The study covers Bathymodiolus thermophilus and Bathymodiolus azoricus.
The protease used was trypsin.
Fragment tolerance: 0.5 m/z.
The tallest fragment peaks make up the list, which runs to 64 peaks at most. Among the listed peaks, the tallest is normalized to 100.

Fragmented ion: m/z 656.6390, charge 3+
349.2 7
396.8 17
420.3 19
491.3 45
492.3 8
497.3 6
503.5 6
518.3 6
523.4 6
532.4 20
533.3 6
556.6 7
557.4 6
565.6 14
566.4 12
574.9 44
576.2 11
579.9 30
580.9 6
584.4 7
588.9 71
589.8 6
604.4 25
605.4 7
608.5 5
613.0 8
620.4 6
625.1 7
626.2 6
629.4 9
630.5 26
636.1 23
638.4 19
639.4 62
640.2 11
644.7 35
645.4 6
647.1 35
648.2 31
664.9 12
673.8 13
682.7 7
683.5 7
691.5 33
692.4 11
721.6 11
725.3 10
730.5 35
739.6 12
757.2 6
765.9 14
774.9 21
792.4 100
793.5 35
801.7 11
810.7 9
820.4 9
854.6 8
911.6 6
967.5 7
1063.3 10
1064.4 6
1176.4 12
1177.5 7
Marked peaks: 349.2 (y3), 396.8 (y8^2), 420.3 (y4), 491.3 (y5), 492.3 (y5 iso1), 523.4 (b9-H2O^2), 532.4 (b9^2), 579.9 (b10-H2O^2), 588.9 (b10^2), 604.4 (y6), 605.4 (y6 iso1), 613.0 (y12^2), 629.4 (b5), 630.5 (b11-H2O^2), 639.4 (b11^2), 673.8 (b12-H2O^2), 691.5 (y7), 692.4 (y7 iso1), 730.5 (b13-H2O^2), 739.6 (b13^2), 765.9 (b14-H2O^2), 774.9 (b14^2), 792.4 (y8), 793.5 (y8 iso1), 801.7 (b15-H2O^2), 810.7 (b15^2), 911.6 (b17^2), 1063.3 (b9), 1064.4 (b9 iso1), 1176.4 (b10), 1177.5 (b10 iso1)
What it could be:
- TVHYQDM(ox)DGITSIAASDK | confident
Elemental formula: C82H130N22O32S; Monoisotopic mass: 1966.8942 Da; Mass error: +0.5 ppm; Share of listed intensity explained: 64%; Backbone bonds with an ion: 10 of 17